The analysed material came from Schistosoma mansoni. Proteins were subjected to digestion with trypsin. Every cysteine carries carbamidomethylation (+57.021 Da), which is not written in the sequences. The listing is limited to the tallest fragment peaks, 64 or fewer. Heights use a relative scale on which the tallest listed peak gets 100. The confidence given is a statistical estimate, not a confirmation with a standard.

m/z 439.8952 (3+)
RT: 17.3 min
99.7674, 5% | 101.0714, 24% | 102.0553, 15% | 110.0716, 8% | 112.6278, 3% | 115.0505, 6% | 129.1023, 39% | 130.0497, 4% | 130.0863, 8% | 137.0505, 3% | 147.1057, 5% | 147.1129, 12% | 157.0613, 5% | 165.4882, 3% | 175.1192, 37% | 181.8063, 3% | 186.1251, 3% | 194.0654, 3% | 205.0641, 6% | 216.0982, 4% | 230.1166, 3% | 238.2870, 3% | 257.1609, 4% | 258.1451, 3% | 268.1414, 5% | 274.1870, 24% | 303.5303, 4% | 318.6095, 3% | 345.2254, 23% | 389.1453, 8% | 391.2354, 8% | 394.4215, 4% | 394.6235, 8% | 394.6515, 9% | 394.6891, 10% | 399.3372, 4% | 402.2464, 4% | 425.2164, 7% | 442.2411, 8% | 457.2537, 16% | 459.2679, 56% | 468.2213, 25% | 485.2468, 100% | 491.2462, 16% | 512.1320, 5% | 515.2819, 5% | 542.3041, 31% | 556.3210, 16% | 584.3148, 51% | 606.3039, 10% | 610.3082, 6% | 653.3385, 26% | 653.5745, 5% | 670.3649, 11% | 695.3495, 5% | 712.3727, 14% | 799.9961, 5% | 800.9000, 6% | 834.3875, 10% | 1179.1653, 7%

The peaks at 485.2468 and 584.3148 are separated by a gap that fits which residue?
Here the gap is 99.0680, a match for valine (V) with its residue mass of 99.0684.

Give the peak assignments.
101.0714 = a(1); 102.0553 = imm(E); 175.1192 = y(1); 257.1609 = y(2)-NH3; 268.1414 = b(2)-NH3; 274.1870 = y(2); 345.2254 = y(3); 442.2411 = y(4)-NH3; 457.2537 = a(4); 459.2679 = y(4); 468.2213 = b(4)-NH3; 485.2468 = b(4); 542.3041 = y(5)-CH4SO; 556.3210 = a(5); 584.3148 = b(5); 606.3039 = y(5); 670.3649 = y(6)-CH4SO; 695.3495 = b(6)-NH3; 712.3727 = b(6)

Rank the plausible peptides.
QRAEVQM[Oxidation]NAVR [99%]

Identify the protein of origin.
Paramyosin (A0A3Q0KFC9), residues 1568 to 1578 (shared; other genes: 1).

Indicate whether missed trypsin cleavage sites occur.
1 in total, after R2.

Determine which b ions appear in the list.
b4, b5 and b6.